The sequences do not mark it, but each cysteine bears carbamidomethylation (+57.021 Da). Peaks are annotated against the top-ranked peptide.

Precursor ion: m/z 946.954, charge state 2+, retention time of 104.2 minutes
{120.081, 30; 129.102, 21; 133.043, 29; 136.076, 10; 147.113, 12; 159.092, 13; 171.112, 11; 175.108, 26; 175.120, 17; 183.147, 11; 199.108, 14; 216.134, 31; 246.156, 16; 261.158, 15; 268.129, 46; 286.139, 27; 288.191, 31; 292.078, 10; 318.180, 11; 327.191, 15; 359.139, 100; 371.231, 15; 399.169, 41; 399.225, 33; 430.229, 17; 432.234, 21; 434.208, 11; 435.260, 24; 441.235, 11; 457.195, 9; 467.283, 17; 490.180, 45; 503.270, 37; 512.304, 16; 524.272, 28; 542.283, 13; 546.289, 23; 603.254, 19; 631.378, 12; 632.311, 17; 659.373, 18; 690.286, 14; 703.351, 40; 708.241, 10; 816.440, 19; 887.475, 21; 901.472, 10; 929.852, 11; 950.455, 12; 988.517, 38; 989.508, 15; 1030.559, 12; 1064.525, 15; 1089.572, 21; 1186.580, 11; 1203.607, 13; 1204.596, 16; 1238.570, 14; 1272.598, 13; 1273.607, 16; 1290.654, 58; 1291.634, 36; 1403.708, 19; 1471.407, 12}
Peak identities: y1 = 175.120, y2 = 246.156, y3 = 432.234, y4 = 503.270, y5 = 632.311, y6 = 703.351, y7 = 816.440, y8 = 887.475, y9 = 988.517, y10 = 1089.572, y11 = 1203.607, y12 = 1290.654, y13 = 1403.708, b2 = 199.108, b3 = 359.139, b4 = 490.180, b5 = 603.254, b6 = 690.286, y11-NH3 = 1186.580, y12-NH3 = 1273.607, a2 = 171.112, internal CM = 292.078, C(cam) immonium = 133.043, W immonium = 159.092
Candidate: [+27.9949]-AVCMLSNTTAIAEAWAR
Assignment confidence: 90%
Mods: formylation on the N-terminus; Molecular formula: C80H129N23O26S2; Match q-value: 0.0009; Measured neutral mass: 1891.893 Da; Stretches of unproven order: A1-V2

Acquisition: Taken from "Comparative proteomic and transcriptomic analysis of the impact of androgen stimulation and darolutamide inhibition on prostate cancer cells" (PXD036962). The origin of the sample is Homo sapiens. VCaP cells lysed in 5% SDS, trypsin digestion (S-trap), high-pH reverse phase fractionation into 6 fractions, 2 h nanoLC-MS/MS on Q Exactive Plus, label-free quantification with MaxQuant. Conditions of this sample: strain: VCaP; material: prostate cancer cell line. Protein cleavage by trypsin. Spectra were recorded on Q Exactive Plus using HCD fragmentation.